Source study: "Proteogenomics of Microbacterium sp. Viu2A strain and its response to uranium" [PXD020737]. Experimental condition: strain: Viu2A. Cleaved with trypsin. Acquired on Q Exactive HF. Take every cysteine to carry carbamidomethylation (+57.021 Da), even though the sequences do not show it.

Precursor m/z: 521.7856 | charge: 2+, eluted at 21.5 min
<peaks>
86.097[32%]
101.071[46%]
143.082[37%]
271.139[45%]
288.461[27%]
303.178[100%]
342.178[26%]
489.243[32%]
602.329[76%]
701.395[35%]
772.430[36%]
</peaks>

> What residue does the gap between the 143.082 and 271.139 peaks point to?
Gap: 128.057 | Match: glutamine (Q) | Residue mass: 128.059

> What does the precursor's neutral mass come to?
In daltons, 1041.557, from (m/z − 1.00728) × 2.

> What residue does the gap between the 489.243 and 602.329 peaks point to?
Gap 113.086: leucine or isoleucine (L/I), residue mass 113.084.

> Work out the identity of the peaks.
303.178 = y2+, 489.243 = y4+, 602.329 = y5+, 701.395 = y6+, 772.430 = y7+, 143.082 = b2+, 271.139 = b3+, 342.178 = b4+, 86.097 = imm. L/I, 101.071 = imm. Q

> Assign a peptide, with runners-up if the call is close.
1. AAQAVIADQR | 99%

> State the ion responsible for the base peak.
m/z 303.178 is labelled y2+, which refers to the last 2 residues (QR), charge 1+.

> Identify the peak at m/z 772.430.
Identity of m/z 772.430: y7+ - the last 7 residues (AVIADQR), charge 1+.